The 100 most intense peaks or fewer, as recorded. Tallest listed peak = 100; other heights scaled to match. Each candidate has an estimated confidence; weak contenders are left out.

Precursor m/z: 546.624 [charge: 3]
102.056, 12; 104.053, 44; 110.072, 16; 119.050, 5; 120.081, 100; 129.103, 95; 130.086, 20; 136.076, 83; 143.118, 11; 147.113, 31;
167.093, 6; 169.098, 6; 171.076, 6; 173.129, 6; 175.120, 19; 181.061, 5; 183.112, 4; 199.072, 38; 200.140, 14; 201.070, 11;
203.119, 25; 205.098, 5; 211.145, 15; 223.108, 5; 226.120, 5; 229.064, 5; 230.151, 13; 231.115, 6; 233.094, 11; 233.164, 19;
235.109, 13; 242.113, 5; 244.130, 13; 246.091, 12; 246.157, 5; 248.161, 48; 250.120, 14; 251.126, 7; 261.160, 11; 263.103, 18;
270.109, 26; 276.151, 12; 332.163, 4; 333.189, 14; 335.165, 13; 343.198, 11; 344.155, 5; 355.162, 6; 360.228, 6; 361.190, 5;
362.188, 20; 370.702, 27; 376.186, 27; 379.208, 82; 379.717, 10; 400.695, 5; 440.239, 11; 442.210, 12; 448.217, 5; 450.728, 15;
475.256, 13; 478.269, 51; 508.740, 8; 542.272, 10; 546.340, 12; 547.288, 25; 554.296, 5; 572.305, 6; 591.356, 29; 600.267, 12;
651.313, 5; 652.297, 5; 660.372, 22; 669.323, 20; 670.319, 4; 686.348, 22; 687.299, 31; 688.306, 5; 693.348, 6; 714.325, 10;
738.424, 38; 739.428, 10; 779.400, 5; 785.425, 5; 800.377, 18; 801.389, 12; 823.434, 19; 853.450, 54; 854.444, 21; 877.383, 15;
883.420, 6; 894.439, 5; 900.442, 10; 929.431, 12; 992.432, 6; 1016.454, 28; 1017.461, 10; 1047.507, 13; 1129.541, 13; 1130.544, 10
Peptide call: KAKEDNVDFIVMTK (prob. 0.99)
Monoisotopic mass: 1636.8494 Da; Bonds covered: 9 of 13; Protein: Universal stress protein A (UspA) (CD630_08120, Q18A09); Location: 93-106; Residues the ladder does not order: K1-A2, K3-D5, V11-M12
What each peak is: 147.113 is y1; 248.161 is y2; 478.269 is y4; 591.356 is y5; 738.424 is y6; 853.450 is y7; 200.140 is b2; 572.305 is b5; 686.348 is b6; 785.425 is b7; 900.442 is b8; 450.728 is b8++; 1047.507 is b9; 129.103 is y1-H2O; 130.086 is y1-NH3; 230.151 is y2-H2O; 361.190 is y3-H2O; 183.112 is b2-NH3; 554.296 is b5-H2O; 669.323 is b6-NH3; 335.165 is b6-NH3++; 883.420 is b8-NH3; 442.210 is b8-NH3++; 231.115 is VM internal; 233.094 is MT internal; 233.164 is FI-CO internal; 235.109 is DF-CO internal; 261.160 is FI internal; 263.103 is DF internal; 332.163 is VMT internal; 360.228 is FIV internal; 376.186 is DFI internal; 475.256 is VDFI internal; 102.056 is Imm-E; 104.053 is Imm-M; 120.081 is Imm-F; 739.428 is y6 isotope

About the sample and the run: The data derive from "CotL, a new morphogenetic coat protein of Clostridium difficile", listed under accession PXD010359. Sample origin: Clostridioides difficile 630. Experimental condition: strain: 630; material: spores; extract: total spore proteins, urea 8 M. The peptides come from proteins digested with trypsin. Setup: Q Exactive HF, HCD.